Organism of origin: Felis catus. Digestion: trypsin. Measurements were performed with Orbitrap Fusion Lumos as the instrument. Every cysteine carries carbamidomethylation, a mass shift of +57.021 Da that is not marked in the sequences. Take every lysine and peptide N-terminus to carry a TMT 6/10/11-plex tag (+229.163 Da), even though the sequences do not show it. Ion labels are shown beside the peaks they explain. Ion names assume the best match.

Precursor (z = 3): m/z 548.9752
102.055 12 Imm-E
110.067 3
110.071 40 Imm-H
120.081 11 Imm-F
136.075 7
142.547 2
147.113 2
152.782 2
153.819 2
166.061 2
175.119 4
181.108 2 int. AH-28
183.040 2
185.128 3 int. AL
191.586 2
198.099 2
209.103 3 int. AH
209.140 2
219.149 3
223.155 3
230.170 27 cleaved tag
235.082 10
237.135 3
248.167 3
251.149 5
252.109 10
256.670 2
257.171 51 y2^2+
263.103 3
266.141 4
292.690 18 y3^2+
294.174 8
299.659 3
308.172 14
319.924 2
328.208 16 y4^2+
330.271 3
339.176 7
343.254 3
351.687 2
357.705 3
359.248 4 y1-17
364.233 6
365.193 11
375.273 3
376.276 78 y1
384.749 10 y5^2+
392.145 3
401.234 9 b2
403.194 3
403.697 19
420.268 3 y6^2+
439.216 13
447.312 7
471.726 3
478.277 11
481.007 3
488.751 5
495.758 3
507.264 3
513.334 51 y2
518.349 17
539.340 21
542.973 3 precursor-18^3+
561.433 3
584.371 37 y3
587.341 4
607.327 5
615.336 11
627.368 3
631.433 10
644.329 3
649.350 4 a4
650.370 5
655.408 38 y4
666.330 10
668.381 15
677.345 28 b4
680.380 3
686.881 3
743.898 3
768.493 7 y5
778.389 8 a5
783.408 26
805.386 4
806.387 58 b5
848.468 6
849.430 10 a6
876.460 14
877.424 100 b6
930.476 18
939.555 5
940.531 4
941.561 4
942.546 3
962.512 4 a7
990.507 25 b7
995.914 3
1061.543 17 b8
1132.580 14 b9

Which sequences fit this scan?
GNFEEALAAHK [99%]

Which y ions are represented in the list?
y1, y2, y3, y4, y5 and y6.

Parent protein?
Protein disulfide-isomerase (P4HB, A0ABI7YP54), residues 34 to 44.

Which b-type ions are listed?
b2, b4, b5, b6, b7, b8 and b9.

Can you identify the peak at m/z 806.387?
For m/z 806.387, the assignment is b5: the first 5 residues (GNFEE), charge 1+.